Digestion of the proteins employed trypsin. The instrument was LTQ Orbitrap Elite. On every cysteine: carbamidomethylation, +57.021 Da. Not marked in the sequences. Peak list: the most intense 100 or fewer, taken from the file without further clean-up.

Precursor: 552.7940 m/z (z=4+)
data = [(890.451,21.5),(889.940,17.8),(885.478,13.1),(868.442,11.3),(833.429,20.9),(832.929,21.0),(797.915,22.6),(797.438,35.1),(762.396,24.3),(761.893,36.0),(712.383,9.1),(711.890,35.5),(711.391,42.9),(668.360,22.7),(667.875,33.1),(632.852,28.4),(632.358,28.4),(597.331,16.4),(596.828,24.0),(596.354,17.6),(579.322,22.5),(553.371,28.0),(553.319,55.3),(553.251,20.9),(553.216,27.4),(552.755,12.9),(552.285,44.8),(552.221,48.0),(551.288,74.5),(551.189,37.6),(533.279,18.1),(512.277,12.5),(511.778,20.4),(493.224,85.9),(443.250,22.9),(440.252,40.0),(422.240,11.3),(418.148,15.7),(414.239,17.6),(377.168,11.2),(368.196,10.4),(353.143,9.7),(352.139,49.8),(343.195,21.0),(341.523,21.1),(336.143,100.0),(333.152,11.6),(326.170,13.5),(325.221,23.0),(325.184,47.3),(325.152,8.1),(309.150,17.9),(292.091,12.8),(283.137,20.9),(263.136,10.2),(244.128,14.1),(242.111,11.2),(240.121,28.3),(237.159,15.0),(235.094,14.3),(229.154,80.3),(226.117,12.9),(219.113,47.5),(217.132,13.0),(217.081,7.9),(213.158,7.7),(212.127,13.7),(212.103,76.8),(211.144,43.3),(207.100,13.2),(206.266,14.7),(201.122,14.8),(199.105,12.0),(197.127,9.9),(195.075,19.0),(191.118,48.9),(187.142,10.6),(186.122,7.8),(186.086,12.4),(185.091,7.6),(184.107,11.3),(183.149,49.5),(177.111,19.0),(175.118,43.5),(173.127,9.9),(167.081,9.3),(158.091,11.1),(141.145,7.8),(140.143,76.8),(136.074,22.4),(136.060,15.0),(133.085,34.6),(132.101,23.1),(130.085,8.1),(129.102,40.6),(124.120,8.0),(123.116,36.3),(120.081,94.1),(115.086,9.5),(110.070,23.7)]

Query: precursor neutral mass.
2207.147 Da, where the mass equals 4 times (m/z − 1.00728).

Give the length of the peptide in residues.
Residues: 22.

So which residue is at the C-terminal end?
R (arginine).

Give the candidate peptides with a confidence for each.
FANPNAATSAAGIHFAAPPARR, 99%

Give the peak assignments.
120.081 (immonium F), 191.118 (a2), 219.113 (b2), 175.118 (y1), 711.391 (y14^2+), 711.890 (y14^2+ isotope), 797.438 (y16^2+), 667.875 (y13^2+), 632.358 (y12^2+), 596.828 (y11^2+), 110.070 (immonium H), 443.250 (y8^2+), 579.322 (y5-NH3), 341.523 (y9^3+), 283.137 (int. ANP), 511.778 (y9^2+), 596.354 (y5), 597.331 (y11^2+ isotope), 244.128 (int. AAT), 226.117 (int. AAT-H2O), 512.277 (y9^2+ isotope), 333.152 (b3), 158.091 (y1-NH3)

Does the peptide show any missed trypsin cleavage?
Cleavage was missed after R21, for a total of 1.

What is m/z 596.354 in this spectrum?
The signal at m/z 596.354 corresponds to y5, namely the last 5 residues (PPARR), charge 1+.